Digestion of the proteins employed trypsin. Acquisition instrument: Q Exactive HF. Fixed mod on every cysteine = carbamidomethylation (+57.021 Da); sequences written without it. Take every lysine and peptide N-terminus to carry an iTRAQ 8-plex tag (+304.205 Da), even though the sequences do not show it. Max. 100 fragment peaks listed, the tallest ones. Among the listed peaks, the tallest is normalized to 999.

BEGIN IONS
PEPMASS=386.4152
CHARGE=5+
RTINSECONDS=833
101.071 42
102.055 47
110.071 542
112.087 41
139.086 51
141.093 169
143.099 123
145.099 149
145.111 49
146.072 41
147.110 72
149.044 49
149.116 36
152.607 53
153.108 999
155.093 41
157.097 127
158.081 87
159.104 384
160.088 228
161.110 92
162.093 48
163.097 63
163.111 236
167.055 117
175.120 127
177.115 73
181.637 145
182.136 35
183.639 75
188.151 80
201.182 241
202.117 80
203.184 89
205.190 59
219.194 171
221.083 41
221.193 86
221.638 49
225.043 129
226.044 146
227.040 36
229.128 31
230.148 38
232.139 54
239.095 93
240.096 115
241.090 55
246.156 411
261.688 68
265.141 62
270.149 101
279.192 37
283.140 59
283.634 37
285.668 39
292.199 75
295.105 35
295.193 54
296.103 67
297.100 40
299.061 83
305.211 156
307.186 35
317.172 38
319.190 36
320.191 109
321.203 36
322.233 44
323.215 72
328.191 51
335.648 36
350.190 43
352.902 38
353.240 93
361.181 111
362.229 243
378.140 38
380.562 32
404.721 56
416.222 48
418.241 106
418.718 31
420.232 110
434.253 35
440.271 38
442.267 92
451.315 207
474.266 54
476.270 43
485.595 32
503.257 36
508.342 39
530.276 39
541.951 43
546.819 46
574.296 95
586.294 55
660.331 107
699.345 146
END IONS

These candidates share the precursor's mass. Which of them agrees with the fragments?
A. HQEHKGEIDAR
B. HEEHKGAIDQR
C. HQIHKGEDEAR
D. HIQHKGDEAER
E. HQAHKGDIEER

A (HQEHKGEIDAR). Series b and y, matched ions: 12 for A, 3 for B, 5 for C, 3 for D and 4 for E.

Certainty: very high, 99%
Explained peaks: 110.07 -> Imm-H | 246.16 -> y2 | 305.21 -> intact tag | 175.12 -> y1 | 361.18 -> y3 | 660.33 -> y6 | 442.27 -> b1 | 474.27 -> y4 | 221.64 -> b1++ | 102.06 -> Imm-E | 546.82 -> y7++ | 350.19 -> b3++ | 101.07 -> Imm-Q | 112.09 -> Imm-R-NH3 | 285.67 -> b2++ | 485.60 -> b7+++ | 418.72 -> b4++ | 229.13 -> y2-NH3